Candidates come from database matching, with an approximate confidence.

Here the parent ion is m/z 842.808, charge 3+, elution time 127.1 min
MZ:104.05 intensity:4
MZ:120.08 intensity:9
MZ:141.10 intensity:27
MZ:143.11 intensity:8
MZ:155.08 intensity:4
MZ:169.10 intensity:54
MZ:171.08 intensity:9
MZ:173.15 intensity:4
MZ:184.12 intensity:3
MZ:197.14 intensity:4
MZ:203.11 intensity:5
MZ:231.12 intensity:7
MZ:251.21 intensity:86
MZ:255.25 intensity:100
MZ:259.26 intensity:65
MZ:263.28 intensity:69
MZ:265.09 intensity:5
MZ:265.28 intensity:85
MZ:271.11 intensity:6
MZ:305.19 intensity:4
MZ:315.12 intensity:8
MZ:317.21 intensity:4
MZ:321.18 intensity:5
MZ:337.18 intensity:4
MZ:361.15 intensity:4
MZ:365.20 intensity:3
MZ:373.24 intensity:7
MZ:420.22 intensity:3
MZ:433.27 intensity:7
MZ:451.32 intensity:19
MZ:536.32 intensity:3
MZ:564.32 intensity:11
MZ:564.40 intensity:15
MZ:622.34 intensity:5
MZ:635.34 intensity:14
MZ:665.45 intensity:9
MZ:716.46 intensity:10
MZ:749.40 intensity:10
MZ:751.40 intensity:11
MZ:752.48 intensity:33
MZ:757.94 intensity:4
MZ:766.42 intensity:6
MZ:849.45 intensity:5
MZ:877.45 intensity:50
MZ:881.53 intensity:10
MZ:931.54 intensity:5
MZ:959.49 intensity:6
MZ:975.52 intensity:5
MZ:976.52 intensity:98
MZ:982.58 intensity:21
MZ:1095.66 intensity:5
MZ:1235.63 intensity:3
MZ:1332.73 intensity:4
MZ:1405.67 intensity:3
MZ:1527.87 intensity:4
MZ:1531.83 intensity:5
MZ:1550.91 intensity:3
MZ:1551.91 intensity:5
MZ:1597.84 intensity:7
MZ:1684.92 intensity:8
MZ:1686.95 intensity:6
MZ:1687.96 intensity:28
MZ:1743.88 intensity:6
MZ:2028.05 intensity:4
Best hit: (+304.21)-QMANQVPAVSTLTESTLK(+304.21) (confident, 99%)
Formula: C97[13C]14H190N24[15N]4O35S
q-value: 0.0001
Measured neutral mass: 2525.402 Da
Order taken from the database: P7-T11
Ion assignments: imm. M at 104.05; b1 at 433.27; y1 at 451.32; a2 at 536.32; b2 at 564.32; y2 at 564.40; b3 at 635.34; y3 at 665.45; b4 at 749.40; y4 at 752.48; a5 at 849.45; b5 at 877.45; y5 at 881.53; b6-NH3 at 959.49; b6 at 976.52; y6 at 982.58; y7 at 1095.66; y12 at 1550.91; y12 M+1 at 1551.91

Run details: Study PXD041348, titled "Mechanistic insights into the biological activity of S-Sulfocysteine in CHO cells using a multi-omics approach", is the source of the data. Biological source: Cricetulus griseus. Sample conditions: run type: fraction series; strain: CHO-K1 GS; material: cells; extract: tryptic peptides, high pH reversed-phase fraction; fraction: fraction 3. The proteins had been digested by trypsin. Source instrument: timsTOF Pro.